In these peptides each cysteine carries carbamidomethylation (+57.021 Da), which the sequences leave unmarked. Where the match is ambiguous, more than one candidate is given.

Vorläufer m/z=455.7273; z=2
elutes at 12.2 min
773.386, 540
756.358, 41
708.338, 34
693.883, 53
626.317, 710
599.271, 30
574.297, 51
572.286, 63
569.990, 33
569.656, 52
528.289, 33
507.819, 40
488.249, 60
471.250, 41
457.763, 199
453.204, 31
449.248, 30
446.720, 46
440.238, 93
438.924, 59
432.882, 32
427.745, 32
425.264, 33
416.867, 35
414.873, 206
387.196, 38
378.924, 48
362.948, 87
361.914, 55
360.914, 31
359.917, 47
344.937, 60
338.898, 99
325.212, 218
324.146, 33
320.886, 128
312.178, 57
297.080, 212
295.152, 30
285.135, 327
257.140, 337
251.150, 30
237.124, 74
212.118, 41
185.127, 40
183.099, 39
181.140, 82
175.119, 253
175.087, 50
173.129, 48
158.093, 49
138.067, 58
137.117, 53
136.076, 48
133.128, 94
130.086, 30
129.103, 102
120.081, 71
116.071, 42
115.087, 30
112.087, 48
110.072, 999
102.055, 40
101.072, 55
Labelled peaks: imm. Q (101.07), imm. H (110.07), imm. R-NH3 (112.09), imm. F (120.08), y1-NH3 (158.09), y1 (175.12), a2 (257.14), b2 (285.14), y2-NH3 (295.15), y2 (312.18), y5²⁺ (387.20), y3 (440.24), prec-H2O²⁺ (446.72), b3-H2O (453.20), b4 (599.27), y4 (626.32), y5-NH3 (756.36), y5 (773.39)
Plausible peptides:
* HFWQHR [0.98]
Formula: C43H55N15O8 | Intensity explained: 56% | From protein: Splicing factor 3B subunit 1 (SF3B1, O75533) | Organism: Homo sapiens | Precursor neutral mass: 909.440 Da

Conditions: The material is from Homo sapiens. Sample conditions: strain: SH-SY5Y; material: cells; genotype: tetracycline-inducible TrkA expression, induced; treatment: NGF, unstimulated control (SILAC mix); method: Q Exactive, triple SILAC labelling; extract: TrkA interactome pull-down; silac time points: 0, 5, 10 min. Proteins were cut into peptides with trypsin. These are HCD spectra.